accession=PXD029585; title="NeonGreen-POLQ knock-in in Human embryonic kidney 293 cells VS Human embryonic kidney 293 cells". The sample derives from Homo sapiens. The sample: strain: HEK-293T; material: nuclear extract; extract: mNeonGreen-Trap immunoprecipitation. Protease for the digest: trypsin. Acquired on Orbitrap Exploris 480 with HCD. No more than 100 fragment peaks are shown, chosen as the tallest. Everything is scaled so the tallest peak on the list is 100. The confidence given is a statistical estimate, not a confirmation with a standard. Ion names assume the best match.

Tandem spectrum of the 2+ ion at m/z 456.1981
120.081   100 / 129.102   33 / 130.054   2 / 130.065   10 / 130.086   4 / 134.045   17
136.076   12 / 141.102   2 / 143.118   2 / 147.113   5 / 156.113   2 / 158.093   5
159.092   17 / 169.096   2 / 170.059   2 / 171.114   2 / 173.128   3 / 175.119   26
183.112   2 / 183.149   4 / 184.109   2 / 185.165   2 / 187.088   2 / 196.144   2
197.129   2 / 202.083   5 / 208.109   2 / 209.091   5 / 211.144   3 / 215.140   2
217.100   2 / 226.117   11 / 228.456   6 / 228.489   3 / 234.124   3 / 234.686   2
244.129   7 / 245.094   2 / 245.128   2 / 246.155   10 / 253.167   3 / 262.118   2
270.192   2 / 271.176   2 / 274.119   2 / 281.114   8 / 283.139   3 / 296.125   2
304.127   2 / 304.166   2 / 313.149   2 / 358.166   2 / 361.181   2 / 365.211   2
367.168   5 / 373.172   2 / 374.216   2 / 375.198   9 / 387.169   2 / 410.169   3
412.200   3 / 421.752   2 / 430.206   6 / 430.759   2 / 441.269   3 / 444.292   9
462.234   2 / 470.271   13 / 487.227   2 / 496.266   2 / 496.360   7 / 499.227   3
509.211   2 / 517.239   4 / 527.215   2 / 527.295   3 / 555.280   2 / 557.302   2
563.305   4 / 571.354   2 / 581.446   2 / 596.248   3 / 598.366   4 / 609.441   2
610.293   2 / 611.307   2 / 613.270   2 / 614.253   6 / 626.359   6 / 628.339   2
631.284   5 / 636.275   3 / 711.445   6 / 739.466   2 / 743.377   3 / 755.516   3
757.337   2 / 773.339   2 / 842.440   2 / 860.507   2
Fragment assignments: y1 (134.045), y2 (281.114), b2 (244.129), b3 (430.206), b4 (517.239), b5 (631.284), b2-H2O (226.117), b3-H2O (412.200), b4-H2O (499.227), b5-H2O (613.270), b5-NH3 (614.253), immonium F (120.081), immonium W (159.092)
Proposed peptide: DKWSNFD
Certainty: 0.95
Other contenders: none in contention
Molecular formula: C41H54N10O14 | Calculated mass: 910.3821 Da | Bond coverage: 5 of 6 | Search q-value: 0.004 | Measured neutral mass: 910.382 Da | Termini: one end was not made by the enzyme | Order taken from the database: D1-K2